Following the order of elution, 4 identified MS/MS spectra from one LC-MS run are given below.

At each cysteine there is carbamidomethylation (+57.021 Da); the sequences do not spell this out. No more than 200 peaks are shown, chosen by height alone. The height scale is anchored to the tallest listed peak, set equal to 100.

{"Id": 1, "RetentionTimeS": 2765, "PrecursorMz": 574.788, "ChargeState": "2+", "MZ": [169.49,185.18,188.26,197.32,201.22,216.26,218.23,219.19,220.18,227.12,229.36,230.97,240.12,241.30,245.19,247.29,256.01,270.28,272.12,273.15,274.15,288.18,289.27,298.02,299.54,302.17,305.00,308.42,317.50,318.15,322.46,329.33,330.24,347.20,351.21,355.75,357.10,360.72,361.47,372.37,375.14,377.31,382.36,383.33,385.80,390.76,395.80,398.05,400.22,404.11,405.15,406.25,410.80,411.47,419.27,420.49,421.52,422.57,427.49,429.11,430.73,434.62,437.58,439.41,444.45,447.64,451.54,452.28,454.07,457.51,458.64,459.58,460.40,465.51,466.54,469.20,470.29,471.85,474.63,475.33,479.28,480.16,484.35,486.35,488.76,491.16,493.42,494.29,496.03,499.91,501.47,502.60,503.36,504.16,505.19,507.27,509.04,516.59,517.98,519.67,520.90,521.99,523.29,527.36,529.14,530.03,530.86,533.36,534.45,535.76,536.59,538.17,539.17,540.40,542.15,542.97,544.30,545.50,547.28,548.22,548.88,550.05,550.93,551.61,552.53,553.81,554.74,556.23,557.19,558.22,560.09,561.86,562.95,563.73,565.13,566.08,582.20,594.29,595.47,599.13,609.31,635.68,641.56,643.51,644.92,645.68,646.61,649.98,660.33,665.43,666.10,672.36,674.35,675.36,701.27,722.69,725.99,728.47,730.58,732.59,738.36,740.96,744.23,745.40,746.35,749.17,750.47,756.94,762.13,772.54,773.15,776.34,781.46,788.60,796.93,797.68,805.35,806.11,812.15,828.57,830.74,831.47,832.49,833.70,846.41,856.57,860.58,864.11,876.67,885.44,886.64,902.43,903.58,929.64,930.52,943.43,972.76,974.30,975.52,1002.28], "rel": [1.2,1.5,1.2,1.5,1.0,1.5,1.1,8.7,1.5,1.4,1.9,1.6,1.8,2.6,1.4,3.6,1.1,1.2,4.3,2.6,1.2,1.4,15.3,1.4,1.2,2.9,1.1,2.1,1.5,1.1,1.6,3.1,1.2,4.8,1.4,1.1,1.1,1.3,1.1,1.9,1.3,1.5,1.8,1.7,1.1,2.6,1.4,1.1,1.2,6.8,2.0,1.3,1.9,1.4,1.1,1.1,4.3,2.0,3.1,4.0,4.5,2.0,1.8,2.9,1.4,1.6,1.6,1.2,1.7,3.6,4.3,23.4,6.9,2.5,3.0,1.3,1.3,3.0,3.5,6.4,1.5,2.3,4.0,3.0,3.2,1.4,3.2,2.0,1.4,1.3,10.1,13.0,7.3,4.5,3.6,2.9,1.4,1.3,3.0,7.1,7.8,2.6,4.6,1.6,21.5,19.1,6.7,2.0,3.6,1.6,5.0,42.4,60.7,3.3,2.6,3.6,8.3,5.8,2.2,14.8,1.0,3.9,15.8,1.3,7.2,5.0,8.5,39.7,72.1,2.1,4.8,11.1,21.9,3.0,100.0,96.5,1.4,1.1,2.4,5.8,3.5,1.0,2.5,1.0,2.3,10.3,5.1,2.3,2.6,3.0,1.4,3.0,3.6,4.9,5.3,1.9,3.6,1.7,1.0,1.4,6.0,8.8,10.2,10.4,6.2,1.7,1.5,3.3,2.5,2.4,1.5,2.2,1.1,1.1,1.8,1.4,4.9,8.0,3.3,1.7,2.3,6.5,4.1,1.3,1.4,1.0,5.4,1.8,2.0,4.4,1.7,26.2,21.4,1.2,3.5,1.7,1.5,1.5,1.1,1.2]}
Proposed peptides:
1) FVAGEAVADNR - almost certain
Modifications: none
Chemical formula: C49H77N15O17
Organism: Saccharomyces cerevisiae
Ion assignments:
219.19: a2+
247.29: b2+
289.27: y2+
404.11: y3+
405.15: y3+ iso1
475.33: y4+
486.35: b5-H2O+
501.47: y10++
557.19: b6-H2O+ or y5-NH3+
674.35: b7+
745.40: b8+
746.35: b8+ iso1
831.47: y8+
860.58: b9+
902.43: y9+

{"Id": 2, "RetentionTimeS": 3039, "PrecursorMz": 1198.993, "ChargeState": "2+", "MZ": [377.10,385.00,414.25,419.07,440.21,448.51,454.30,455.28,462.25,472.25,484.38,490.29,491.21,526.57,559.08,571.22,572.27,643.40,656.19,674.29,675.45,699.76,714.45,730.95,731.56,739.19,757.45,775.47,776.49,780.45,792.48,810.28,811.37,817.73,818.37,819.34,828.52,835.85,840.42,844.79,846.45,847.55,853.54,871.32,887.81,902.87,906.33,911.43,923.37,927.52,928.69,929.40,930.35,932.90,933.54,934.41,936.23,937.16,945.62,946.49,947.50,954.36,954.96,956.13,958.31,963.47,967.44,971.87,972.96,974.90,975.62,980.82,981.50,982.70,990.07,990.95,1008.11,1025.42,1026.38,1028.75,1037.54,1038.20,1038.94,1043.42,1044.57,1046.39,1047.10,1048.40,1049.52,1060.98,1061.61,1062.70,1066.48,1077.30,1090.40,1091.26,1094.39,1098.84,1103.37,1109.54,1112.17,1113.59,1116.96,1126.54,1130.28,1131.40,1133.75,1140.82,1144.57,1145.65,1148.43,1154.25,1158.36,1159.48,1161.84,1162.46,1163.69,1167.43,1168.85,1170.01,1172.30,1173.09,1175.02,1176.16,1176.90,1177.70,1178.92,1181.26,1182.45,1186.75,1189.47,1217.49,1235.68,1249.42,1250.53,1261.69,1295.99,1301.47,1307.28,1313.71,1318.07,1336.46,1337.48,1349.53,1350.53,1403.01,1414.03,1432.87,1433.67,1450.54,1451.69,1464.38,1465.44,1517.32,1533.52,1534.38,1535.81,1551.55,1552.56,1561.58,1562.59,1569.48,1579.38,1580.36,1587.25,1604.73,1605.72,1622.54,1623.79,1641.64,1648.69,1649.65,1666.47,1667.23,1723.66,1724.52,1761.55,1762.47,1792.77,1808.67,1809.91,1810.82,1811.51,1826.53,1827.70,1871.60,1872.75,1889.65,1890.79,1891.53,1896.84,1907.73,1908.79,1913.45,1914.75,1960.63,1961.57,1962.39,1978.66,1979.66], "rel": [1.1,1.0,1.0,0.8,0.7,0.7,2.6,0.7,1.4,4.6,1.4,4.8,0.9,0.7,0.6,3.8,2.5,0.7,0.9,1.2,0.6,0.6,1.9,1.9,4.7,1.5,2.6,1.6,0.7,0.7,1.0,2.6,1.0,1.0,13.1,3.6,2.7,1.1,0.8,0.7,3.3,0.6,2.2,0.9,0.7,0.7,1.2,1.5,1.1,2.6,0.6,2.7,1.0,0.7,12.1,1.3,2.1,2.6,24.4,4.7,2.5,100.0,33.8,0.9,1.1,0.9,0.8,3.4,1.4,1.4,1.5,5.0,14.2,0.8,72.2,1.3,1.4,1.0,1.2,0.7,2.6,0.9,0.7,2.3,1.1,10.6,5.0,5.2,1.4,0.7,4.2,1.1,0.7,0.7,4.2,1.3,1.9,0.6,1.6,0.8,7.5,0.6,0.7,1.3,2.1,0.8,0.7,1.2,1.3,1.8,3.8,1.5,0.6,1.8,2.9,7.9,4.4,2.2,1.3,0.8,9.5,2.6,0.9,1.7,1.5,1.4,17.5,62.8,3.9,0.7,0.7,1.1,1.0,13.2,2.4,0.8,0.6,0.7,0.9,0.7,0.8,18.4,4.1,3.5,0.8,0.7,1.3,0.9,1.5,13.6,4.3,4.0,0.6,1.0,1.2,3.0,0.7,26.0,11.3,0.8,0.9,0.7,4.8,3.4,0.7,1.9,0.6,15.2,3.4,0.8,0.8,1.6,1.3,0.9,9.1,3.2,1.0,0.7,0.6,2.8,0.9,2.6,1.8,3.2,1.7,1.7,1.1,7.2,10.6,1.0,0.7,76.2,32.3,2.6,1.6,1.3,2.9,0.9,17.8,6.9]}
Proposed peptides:
1) SSMIAPSTATNSSNDDSCSYSSK - almost certain
Modifications: only the fixed ones
Chemical formula: C93H149N27O43S2
Organism: Saccharomyces cerevisiae
Ion assignments:
472.25: b5-H2O+
490.29: b5+
491.21: b5+ iso1
571.22: y5+
757.45: b8-H2O+
818.37: y7+ or a9+
846.45: b9+
847.55: b9+ iso1
929.40: b10-H2O+
930.35: b10-H2O+ iso1
933.54: y8+
934.41: y8+ iso1
945.62: y18-H2O++
954.36: y18++
990.07: y19++
1043.42: b11-H2O+
1044.57: b11-H2O+ iso1
1046.39: y20++
1048.40: y9+
1049.52: y9+ iso1
1061.61: b11+
1062.70: b11+ iso1
1112.17: y21++
1148.43: b12+
1162.46: y10+
1249.42: y11+
1250.53: y11+ iso1
1336.46: y12+
1337.48: y12+ iso1
1349.53: b14+
1350.53: b14+ iso1
1450.54: y13+
1451.69: y13+ iso1
1551.55: y14+
1552.56: y14+ iso1
1622.54: y15+
1723.66: y16+
1724.52: y16+ iso1
1808.67: b18-H2O+
1810.82: y17+
1889.65: y18-H2O+
1890.79: y18-NH3+
1907.73: y18+
1908.79: y18+ iso1
1978.66: y19+
1979.66: y19+ iso1

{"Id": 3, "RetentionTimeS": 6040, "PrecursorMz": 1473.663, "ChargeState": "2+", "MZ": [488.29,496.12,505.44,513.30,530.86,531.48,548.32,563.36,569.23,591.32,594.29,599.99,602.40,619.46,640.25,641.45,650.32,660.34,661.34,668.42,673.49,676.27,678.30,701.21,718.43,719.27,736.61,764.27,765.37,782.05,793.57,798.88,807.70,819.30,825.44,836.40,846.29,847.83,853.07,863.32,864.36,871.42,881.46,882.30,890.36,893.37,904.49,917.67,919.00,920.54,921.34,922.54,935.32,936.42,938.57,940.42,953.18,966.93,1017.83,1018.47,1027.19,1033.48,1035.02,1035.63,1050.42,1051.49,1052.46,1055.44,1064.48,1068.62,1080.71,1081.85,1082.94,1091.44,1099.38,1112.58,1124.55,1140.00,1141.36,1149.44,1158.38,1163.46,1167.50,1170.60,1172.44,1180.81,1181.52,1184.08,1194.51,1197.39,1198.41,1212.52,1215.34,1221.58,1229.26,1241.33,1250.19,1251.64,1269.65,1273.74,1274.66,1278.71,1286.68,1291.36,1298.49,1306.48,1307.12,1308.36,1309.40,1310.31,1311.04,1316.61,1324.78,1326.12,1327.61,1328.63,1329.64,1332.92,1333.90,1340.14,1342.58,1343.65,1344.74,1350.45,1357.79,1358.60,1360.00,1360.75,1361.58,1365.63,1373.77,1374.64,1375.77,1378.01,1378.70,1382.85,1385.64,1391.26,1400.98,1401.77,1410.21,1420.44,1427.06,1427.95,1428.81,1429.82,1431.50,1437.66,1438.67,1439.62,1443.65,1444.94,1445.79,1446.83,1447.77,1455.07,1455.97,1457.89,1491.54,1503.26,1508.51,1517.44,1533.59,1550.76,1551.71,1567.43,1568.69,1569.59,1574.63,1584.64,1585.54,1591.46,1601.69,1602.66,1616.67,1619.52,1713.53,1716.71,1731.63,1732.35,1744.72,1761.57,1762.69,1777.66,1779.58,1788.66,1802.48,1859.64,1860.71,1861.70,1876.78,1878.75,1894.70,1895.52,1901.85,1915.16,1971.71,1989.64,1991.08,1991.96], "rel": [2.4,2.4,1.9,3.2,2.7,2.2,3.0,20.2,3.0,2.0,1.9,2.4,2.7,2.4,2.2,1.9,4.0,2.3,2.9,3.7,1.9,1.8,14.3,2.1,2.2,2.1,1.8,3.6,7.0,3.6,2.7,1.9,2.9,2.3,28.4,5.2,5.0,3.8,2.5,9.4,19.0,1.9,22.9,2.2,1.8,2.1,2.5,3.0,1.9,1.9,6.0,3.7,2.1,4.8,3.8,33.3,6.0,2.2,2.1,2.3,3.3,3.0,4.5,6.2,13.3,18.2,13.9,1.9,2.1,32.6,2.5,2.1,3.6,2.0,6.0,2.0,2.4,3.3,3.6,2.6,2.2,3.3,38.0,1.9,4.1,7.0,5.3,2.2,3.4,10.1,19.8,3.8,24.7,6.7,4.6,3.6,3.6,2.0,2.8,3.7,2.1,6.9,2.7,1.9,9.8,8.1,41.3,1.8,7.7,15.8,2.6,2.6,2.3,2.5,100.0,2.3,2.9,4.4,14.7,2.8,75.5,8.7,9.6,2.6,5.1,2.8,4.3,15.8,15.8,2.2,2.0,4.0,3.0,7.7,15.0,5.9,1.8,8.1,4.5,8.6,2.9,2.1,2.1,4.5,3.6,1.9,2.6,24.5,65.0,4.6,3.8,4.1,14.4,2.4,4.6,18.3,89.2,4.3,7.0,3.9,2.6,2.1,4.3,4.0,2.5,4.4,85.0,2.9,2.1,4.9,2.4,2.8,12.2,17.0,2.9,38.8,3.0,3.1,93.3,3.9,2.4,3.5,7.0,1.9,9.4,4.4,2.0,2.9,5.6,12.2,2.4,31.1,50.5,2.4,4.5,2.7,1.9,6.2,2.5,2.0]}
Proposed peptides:
1) YVAGGGYNVGNYYLQCVQDFDSETVK - almost certain
Modifications: only the fixed ones
Chemical formula: C131H188N32O44S
Organism: Saccharomyces cerevisiae
Ion assignments:
563.36: y5+
640.25: a7+
650.32: b7-H2O+
660.34: y6-H2O+
668.42: b7+
678.30: y6+
764.27: b8-H2O+
765.37: b8-NH3+
825.44: y7+
863.32: b9-H2O+
864.36: b9-NH3+
881.46: b9+
882.30: b9+ iso1
921.34: b10-NH3+
940.42: y8+
1050.42: y9-H2O+
1051.49: y9-NH3+
1068.62: y9+
1167.50: y10+
1197.39: b12-H2O+
1198.41: b12-NH3+
1215.34: b12+
1307.12: y23++
1327.61: y11+
1328.63: y11+ iso1
1342.58: y24++
1360.75: b13-H2O+
1361.58: b13-NH3+
1378.70: b13+
1437.66: y12-H2O+
1438.67: y12-NH3+
1439.62: y12-NH3+ iso1
1455.97: y12+
1491.54: b14+
1550.76: y13-H2O+
1568.69: y13+
1569.59: y13+ iso1
1601.69: b15-H2O+
1602.66: b15-NH3+
1619.52: b15+
1731.63: y14+
1762.69: b16-NH3+
1779.58: b16+
1861.70: b17-NH3+
1876.78: y15-H2O+
1878.75: b17+
1894.70: y15+
1895.52: y15+ iso1

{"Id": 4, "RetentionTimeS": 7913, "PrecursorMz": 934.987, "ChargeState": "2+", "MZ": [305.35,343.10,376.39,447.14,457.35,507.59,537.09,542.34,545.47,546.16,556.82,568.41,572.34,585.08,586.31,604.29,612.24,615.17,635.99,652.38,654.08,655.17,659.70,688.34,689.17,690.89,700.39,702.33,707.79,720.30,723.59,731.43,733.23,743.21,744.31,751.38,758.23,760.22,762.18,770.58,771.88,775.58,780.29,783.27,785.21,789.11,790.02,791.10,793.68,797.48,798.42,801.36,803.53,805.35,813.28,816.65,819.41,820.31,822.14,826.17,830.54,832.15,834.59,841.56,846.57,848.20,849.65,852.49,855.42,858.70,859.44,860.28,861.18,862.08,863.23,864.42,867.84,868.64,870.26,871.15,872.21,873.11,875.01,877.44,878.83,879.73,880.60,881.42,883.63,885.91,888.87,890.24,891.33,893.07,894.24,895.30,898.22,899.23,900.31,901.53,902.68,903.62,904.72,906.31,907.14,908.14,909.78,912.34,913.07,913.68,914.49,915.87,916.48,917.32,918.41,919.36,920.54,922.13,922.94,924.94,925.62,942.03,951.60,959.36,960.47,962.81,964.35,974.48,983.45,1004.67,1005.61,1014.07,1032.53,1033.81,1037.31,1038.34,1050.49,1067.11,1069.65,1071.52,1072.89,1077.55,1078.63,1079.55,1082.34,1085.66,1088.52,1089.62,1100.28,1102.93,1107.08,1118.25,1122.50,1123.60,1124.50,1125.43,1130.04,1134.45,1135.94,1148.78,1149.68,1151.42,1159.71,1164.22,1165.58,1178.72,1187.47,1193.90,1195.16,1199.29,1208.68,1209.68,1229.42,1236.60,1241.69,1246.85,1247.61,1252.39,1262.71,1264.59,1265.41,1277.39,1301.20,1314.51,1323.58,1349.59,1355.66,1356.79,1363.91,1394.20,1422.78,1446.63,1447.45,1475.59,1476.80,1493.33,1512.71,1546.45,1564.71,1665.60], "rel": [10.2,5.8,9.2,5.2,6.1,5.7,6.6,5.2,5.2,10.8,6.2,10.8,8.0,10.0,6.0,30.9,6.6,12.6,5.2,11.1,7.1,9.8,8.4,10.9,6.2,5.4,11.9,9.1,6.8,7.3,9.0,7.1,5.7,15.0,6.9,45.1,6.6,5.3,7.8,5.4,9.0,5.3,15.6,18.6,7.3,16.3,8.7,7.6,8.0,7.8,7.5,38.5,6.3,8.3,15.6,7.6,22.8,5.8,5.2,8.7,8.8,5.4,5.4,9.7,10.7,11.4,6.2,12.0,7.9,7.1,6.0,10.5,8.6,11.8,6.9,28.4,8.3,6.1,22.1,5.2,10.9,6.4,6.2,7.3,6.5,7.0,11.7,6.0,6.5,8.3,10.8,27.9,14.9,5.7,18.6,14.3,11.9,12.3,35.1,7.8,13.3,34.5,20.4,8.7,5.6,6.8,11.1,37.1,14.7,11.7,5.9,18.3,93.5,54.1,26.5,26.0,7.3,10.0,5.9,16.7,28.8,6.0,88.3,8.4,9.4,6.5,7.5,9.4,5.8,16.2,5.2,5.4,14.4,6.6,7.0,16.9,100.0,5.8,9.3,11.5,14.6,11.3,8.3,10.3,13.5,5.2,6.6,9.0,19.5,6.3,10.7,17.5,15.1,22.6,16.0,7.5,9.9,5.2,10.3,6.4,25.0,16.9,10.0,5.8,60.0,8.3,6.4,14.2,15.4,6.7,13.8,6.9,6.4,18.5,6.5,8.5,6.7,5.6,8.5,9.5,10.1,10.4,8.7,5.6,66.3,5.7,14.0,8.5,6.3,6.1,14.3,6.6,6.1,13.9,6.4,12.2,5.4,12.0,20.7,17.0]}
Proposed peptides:
1) MDSLVSSVVSLFEVATGK - almost certain
Modifications: none
Chemical formula: C82H137N19O28S
Organism: Saccharomyces cerevisiae
Ion assignments:
447.14: b4+
546.16: b5+
604.29: y6+
615.17: b6-H2O+
702.33: b7-H2O+
720.30: b7+
751.38: y7+
801.36: b8-H2O+
819.41: b8+
820.31: b8+ iso1
864.42: y8+
900.31: b9-H2O+
951.60: y9+
1032.53: y10-H2O+
1050.49: y10+
1149.68: y11+
1236.60: y12+
1323.58: y13+
1422.78: y14+
1564.71: b15+

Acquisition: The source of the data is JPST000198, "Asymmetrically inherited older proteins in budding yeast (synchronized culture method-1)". Sample from Saccharomyces cerevisiae. For digestion, trypsin was used. MS/MS acquired on LTQ Orbitrap. Low-resolution MS/MS; allow 0.5 m/z on fragment masses.